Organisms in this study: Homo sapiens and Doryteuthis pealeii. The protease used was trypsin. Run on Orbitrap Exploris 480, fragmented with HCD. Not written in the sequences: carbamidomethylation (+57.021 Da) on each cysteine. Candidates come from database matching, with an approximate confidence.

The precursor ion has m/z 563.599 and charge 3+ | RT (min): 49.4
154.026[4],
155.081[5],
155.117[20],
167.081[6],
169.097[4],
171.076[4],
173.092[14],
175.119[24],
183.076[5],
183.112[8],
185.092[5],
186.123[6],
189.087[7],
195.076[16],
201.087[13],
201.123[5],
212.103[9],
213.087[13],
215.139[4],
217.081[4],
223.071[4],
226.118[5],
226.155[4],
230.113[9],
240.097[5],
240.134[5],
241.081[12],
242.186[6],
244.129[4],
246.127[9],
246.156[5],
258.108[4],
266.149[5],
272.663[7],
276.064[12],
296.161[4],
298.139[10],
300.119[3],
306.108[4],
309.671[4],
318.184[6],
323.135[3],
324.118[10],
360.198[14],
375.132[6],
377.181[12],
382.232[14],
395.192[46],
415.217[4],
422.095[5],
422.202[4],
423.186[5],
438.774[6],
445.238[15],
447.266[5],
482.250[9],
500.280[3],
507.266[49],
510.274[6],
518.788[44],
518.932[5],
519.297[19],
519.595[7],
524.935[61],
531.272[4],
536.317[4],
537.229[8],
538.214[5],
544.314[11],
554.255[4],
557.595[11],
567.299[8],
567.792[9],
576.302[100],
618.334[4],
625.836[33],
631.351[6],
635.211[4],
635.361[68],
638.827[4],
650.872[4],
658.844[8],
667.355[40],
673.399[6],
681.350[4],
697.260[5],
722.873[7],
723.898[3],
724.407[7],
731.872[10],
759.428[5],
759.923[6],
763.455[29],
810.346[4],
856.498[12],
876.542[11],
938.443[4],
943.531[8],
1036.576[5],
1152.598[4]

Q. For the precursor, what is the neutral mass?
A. Multiplying (m/z − 1.00728) by 3 gives a neutral mass of 1687.775 Da.

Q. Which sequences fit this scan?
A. QET[Phospho]VDCLKKFNAR
Match confidence: 0.99
Close rivals: none in contention

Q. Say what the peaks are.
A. 175.119 = y1 | 246.156 = y2 | 360.198 = y3 | 507.266 = y4 | 635.361 = y5 | 318.184 = y5++ | 763.455 = y6 | 382.232 = y6++ | 876.542 = y7 | 438.774 = y7++ | 1036.576 = y8 | 518.788 = y8++ | 576.302 = y9++ | 625.836 = y10++ | 258.108 = b2 | 618.334 = y5-NH3 | 309.671 = y5-NH3++ | 510.274 = y8-NH3++ | 567.299 = y9-H2O++ | 567.792 = y9-NH3++ | 667.355 = y11-H3PO4++ | 731.872 = y12-H3PO4++ | 240.097 = b2-H2O | 241.081 = b2-NH3 | 422.095 = b3-NH3 | 635.211 = b5-H2O | 230.113 = a2 | 557.595 = prec-H2O+++ | 242.186 = LK internal | 276.064 = DC internal | 375.132 = VDC internal